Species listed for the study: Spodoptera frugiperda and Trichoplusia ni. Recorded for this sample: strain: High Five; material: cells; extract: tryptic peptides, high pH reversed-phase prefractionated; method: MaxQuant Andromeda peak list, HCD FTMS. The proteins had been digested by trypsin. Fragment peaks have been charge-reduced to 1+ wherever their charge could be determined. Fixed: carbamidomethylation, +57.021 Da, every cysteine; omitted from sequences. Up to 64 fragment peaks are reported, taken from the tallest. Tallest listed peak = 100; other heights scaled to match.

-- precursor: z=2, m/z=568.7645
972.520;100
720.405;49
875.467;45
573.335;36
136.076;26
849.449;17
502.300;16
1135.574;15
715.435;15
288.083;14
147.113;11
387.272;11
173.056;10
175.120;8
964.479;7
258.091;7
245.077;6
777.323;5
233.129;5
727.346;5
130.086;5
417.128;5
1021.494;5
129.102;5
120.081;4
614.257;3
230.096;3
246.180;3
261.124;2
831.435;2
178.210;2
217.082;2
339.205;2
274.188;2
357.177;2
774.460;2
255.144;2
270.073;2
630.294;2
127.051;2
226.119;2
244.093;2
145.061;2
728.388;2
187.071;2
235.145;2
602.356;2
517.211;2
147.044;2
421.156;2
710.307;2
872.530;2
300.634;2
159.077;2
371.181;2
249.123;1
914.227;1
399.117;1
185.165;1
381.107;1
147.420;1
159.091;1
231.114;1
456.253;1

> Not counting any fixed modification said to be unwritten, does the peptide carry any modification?
Yes. To be listed: deamidation on N1.

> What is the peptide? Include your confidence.
N(+0.98)GDEFADIVR - very high

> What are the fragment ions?
immonium F = 120.081, a2 = 145.061, b2 = 173.056, y1 = 175.120, b3-H2O = 270.073, y2 = 274.188, b3 = 288.083, y3 = 387.272, b4-H2O = 399.117, b4 = 417.128, y4 = 502.300, y5 = 573.335, y6 = 720.405, y7-H2O = 831.435, y7 = 849.449, y8 = 964.479, y9 = 1021.494

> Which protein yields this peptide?
Inositol oxygenase (SFRICE_001484, A0A2H1W206, Spodoptera frugiperda), residues 412 to 421 (other genes whose proteins hold it: 3).

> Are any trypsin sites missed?
None.

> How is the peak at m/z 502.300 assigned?
You are looking at y4 at m/z 502.300, which corresponds to the last 4 residues (DIVR), charge 1+.